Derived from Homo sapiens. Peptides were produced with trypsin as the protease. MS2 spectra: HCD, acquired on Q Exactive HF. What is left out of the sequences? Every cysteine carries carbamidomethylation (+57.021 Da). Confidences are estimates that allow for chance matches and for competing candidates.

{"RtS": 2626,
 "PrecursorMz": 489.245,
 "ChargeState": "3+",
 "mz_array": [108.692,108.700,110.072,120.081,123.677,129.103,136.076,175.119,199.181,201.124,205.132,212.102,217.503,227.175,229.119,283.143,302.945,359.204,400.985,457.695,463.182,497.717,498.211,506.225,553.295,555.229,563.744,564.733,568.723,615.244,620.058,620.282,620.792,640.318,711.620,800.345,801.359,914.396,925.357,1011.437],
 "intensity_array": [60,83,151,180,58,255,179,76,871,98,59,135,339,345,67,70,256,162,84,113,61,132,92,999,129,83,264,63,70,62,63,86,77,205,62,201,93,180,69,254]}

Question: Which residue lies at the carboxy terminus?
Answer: Arginine [R].

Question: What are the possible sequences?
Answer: LLIDPNCSGHSPR
Reliability: high, 99%
Could also be: none close

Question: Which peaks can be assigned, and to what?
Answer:
imm. H 110.072
y1 175.119
a2 199.181
int ID-CO 201.124
int PN 212.102
b2 227.175
int ID 229.119
y3 359.204
y8++ 457.695
y9-NH3++ 497.717
y9++ 506.225
y5 553.295
y10-NH3++ 555.229
y10++ 563.744
y11++ 620.282
y6 640.318
y7 800.345
y8 914.396
y9 1011.437

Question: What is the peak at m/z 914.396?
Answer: The signal at m/z 914.396 is annotated y8: the last 8 residues (NCSGHSPR), charge 1+.

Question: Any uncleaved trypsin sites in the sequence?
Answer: None present.